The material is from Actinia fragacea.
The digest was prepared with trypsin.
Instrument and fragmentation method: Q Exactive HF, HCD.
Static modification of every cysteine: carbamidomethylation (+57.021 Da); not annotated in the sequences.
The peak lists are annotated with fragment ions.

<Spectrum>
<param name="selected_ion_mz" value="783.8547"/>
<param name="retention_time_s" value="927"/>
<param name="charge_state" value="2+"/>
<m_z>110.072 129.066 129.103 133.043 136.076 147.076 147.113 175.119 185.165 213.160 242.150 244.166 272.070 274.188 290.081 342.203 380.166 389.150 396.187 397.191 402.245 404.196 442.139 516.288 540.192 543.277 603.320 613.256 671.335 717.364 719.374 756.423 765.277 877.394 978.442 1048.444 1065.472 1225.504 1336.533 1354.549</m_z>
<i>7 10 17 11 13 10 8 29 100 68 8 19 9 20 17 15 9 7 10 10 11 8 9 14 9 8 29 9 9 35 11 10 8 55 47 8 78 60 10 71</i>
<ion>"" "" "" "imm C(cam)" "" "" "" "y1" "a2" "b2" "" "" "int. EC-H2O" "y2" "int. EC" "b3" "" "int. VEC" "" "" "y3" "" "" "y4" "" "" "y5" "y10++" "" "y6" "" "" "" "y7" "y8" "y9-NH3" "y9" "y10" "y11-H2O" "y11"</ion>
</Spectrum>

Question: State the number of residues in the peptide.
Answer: 13 residues long.

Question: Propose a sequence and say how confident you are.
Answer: LVECSTCNSNQVR
Reliability: almost certain, 99%